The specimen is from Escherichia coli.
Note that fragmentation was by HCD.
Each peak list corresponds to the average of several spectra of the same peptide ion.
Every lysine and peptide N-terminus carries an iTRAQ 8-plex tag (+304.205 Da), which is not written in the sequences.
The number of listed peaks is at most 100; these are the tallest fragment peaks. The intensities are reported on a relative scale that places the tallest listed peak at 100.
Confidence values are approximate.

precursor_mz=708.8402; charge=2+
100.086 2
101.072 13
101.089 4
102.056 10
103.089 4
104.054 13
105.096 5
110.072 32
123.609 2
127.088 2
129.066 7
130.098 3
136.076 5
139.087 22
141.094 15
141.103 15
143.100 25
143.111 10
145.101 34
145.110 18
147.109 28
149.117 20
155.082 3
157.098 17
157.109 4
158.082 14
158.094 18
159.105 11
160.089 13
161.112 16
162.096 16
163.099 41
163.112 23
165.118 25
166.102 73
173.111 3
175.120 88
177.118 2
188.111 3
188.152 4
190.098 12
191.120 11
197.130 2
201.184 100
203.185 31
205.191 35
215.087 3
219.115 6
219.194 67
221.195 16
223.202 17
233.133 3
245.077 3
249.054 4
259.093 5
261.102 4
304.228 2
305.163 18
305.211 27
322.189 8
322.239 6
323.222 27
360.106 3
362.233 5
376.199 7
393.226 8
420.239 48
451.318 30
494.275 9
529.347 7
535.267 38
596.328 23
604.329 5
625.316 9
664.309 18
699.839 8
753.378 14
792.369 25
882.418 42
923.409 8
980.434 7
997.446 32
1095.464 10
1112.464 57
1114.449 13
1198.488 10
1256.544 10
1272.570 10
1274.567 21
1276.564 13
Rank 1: DDEQMTAFR
Estimated confidence: 0.99
Other possibilities: none
Modified residues: only the fixed ones
Molecular formula: C52[13C]7H93N16[15N]O21S
Intensity explained: 30%
Bonds covered: 8 of 8
Order not shown by the fragments: none
Peak identities:
175.120  y1+
322.189  y2+
393.226  y3+
494.275  y4+
625.316  y5+
753.378  y6+
882.418  y7+
997.446  y8+
420.239  b1+
535.267  b2+
664.309  b3+
792.369  b4+
923.409  b5+
157.109  y1-H2O+
158.094  y1-NH3+
305.163  y2-NH3+
376.199  y3-NH3+
699.839  p-H2O++
101.072  Imm-Q
102.056  Imm-E
104.054  Imm-M
305.211  tag ion